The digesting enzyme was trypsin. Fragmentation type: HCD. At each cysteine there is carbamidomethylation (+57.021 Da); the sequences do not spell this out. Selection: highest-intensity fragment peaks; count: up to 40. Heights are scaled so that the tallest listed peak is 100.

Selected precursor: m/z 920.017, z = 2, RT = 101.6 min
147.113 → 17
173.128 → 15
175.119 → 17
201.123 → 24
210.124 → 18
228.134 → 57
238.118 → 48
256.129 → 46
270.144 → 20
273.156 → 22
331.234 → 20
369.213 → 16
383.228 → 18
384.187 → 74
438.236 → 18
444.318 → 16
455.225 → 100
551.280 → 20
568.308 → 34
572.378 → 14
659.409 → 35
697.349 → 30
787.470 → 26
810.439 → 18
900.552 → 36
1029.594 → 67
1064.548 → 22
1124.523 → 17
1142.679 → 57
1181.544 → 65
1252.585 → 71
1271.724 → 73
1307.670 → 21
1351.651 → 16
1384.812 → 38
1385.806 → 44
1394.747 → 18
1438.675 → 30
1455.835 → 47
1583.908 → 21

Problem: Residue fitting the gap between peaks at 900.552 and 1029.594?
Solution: Observed difference: 129.042. Matching residue: glutamate (E). Residue mass: 129.043.

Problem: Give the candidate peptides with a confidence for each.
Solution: [Acetyl]-NVQALEIELQSQLALK
How sure: confident

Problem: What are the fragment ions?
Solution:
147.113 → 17 y1
173.128 → 15 n/a
175.119 → 17 n/a
201.123 → 24 n/a
210.124 → 18 n/a
228.134 → 57 a2
238.118 → 48 b2-H2O
256.129 → 46 b2
270.144 → 20 n/a
273.156 → 22 n/a
331.234 → 20 y3
369.213 → 16 n/a
383.228 → 18 n/a
384.187 → 74 b3
438.236 → 18 n/a
444.318 → 16 y4
455.225 → 100 b4
551.280 → 20 b5-NH3
568.308 → 34 b5
572.378 → 14 y5
659.409 → 35 y6
697.349 → 30 b6
787.470 → 26 y7
810.439 → 18 b7
900.552 → 36 y8
1029.594 → 67 y9
1064.548 → 22 n/a
1124.523 → 17 n/a
1142.679 → 57 y10
1181.544 → 65 n/a
1252.585 → 71 n/a
1271.724 → 73 y11
1307.670 → 21 n/a
1351.651 → 16 n/a
1384.812 → 38 y12
1385.806 → 44 y12 M+1
1394.747 → 18 n/a
1438.675 → 30 n/a
1455.835 → 47 y13
1583.908 → 21 y14

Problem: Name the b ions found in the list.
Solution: b2, b3, b4, b5, b6 and b7.

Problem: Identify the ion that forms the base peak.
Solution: m/z 455.225 = b4; the first 4 residues (NVQA), charge 1+.